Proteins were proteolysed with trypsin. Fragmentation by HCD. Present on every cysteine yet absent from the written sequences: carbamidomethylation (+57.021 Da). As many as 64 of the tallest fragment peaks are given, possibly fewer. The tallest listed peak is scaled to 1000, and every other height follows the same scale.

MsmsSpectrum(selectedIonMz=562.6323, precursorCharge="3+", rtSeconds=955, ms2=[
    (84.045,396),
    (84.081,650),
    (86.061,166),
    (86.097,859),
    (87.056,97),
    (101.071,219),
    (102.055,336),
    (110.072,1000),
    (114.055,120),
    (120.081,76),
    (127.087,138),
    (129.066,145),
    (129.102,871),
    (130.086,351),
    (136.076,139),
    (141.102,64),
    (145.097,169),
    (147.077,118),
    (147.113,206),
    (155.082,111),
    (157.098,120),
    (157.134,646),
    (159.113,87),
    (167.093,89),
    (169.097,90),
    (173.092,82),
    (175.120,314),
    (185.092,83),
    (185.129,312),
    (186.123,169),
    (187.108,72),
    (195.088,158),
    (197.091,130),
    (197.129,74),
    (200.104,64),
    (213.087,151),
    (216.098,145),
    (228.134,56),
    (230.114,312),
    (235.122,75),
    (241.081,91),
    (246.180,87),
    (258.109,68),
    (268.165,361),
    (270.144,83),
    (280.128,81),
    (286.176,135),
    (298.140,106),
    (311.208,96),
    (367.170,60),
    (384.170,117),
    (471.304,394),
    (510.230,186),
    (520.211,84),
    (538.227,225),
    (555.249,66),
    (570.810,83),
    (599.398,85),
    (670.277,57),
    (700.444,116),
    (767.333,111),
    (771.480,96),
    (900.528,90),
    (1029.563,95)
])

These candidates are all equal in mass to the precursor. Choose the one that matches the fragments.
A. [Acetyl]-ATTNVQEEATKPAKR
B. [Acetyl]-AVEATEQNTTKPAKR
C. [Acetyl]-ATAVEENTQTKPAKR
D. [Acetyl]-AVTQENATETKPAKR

A, namely [Acetyl]-ATTNVQEEATKPAKR. How many b and y ions does each candidate match? 8 for A, 5 for B, 5 for C and 5 for D.

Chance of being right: 0.99
Annotation: {"imm(E-18)": 84.045, "imm(K-17)": 84.081, "a1": 86.061, "imm(N)": 87.056, "imm(Q)": 101.071, "imm(E)": 102.055, "b1": 114.055, "y1": 175.120, "a2": 187.108, "b2-18": 197.091, "b3-18": 298.140, "y4": 471.304, "y10-17(2+)": 570.810, "y5": 599.398, "y6": 700.444, "y7": 771.480, "y8": 900.528, "y9": 1029.563}